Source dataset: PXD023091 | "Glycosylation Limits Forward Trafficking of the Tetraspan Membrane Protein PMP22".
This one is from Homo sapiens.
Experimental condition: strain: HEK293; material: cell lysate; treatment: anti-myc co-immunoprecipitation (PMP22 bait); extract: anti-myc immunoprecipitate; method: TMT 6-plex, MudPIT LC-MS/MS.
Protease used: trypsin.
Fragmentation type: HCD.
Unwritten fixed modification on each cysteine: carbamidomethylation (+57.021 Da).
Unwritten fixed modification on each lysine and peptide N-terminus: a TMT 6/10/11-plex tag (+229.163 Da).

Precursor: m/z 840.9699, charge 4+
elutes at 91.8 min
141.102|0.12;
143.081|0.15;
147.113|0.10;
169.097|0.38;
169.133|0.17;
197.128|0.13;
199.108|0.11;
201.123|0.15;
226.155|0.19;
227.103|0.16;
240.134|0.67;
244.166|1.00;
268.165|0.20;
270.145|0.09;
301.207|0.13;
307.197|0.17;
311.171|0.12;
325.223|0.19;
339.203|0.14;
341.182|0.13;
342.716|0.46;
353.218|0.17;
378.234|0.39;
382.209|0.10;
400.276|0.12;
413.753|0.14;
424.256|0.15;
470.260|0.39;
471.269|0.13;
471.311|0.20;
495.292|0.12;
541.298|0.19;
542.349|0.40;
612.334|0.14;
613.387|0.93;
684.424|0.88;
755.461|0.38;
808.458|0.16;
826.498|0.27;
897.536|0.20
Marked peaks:
* 301.207 = b_1
* 353.218 = internal-AAIP
* 400.276 = b_2
* 613.387 = b_4
* 684.424 = b_5
* 755.461 = b_6
Hits:
  AVVNAAIPAYHLRDLIKSMLHDDPSR [60%]